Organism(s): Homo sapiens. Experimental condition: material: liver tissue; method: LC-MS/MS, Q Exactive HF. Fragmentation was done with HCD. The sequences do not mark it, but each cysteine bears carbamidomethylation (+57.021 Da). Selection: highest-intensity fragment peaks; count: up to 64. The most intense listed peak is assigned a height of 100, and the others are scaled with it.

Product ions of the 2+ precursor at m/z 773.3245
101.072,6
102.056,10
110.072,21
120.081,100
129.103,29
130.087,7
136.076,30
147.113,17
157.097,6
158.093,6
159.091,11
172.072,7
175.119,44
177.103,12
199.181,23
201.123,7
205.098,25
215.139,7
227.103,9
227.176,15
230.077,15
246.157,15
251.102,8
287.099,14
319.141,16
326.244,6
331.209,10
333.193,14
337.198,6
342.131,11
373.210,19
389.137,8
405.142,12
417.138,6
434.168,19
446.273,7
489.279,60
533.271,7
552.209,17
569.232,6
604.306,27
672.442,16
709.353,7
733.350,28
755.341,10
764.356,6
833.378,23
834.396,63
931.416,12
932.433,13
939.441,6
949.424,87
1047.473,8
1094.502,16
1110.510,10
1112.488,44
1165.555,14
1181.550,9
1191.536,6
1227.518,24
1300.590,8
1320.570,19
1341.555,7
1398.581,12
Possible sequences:
1) FGNDYDTEDGTGVR (99%)
Modifications: none
Bond coverage: 11 of 13
Taxon: Homo sapiens
Ions assigned: 175.12 = y1, 331.21 = y3, 489.28 = y5, 604.31 = y6, 733.35 = y7, 834.40 = y8, 949.42 = y9, 1112.49 = y10, 1227.52 = y11, 1341.56 = y12, 1398.58 = y13, 205.10 = b2, 319.14 = b3, 434.17 = b4, 158.09 = y1-NH3, 931.42 = y9-H2O, 417.14 = b4-NH3, 177.10 = a2, 129.10 = internal-GV-CO, 157.10 = internal-GV, 172.07 = internal-GN, 230.08 = internal-ND, 287.10 = internal-GND, 102.06 = immonium E, 120.08 = immonium F, 136.08 = immonium Y